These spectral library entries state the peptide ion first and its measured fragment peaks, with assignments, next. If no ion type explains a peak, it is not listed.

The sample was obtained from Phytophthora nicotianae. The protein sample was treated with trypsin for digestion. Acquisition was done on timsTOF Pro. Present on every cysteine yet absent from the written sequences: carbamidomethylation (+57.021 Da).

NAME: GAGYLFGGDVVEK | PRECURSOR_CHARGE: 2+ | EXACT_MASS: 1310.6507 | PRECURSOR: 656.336
> 334.176 2.0 int. GYL
> 349.152 5.0 b4
> 375.221 3.4 y3
> 434.239 11.0 a5
> 444.227 1.8 b5-18
> 462.239 10.6 b5
> 474.291 2.6 y4
> 581.309 11.3 a6
> 589.323 2.9 y5
> 609.303 5.5 b6
> 646.343 5.3 y6
> 666.333 1.7 b7
> 703.365 65.3 y7
> 850.435 100.0 y8
> 963.520 62.6 y9
> 1126.587 3.3 y10
> 1183.605 5.4 y11
> 1311.656 8.0 prec
Match probability: 0.99

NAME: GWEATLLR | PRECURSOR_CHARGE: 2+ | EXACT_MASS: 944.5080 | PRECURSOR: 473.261
> 216.116 1.7 a2
> 244.109 3.7 b2
> 401.284 2.2 y3
> 484.328 1.3 y4-18
> 502.338 18.8 y4
> 555.366 2.2 y5-18
> 573.374 49.0 y5
> 684.406 13.5 y6-18
> 702.419 100.0 y6
> 871.478 2.4 y7-17
> 945.514 1.1 prec
Match probability: 0.99

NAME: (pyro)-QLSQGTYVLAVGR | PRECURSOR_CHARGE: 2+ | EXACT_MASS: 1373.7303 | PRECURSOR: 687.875
> 312.158 5.5 b3
> 402.248 25.7 y4
> 440.218 5.9 b4
> 497.237 19.7 b5
> 515.334 77.2 y5
> 567.302 4.2 y11-17^2
> 580.274 37.6 b6-18
> 614.400 65.8 y6
> 743.340 52.9 b7-18
> 761.346 11.1 b7
> 777.464 100.0 y7
> 842.411 10.7 b8-18
> 860.420 14.7 b8
> 878.513 49.8 y8
> 917.528 13.9 y9-18
> 935.535 93.5 y9
> 955.491 6.5 b9-18
> 973.497 6.4 b9
> 1046.563 17.1 y10-17
> 1063.587 8.5 y10
Match probability: 0.99

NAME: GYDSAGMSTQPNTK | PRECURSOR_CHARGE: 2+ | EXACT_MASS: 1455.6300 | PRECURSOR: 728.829
> 459.258 65.3 y4
> 476.188 14.2 b5-18
> 551.214 16.0 b6
> 682.254 34.1 b7
> 688.364 24.9 y6
> 775.400 92.1 y7
> 906.430 36.3 y8
> 963.463 100.0 y9
> 981.383 16.7 b10-17
> 998.390 24.1 b10
> 1034.505 47.8 y10
> 1121.546 26.3 y11
> 1236.559 21.2 y12
Match probability: 0.99

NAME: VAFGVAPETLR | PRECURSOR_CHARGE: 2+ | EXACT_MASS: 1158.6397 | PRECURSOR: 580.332
> 304.169 5.4 int. FGV
> 347.209 2.4 a4
> 375.206 7.7 b4
> 389.246 5.7 y3
> 474.270 2.8 b5
> 486.759 4.0 y9-17^2
> 571.324 5.1 prec-18^2
> 598.324 2.5 y5-17
> 615.348 91.8 y5
> 686.389 100.0 y6
> 785.459 23.1 y7
> 842.475 84.7 y8
> 989.542 55.1 y9
> 1060.594 13.2 y10
Match probability: 0.99

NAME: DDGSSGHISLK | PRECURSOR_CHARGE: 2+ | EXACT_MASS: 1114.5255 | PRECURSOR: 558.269
> 347.231 16.5 y3
> 460.313 18.4 y4
> 597.368 10.5 y5
> 654.387 16.4 y6
> 656.225 10.6 b7
> 741.423 52.9 y7
> 769.320 8.5 b8
> 828.459 30.0 y8
> 885.479 100.0 y9
> 969.438 36.8 b10
Match probability: 0.99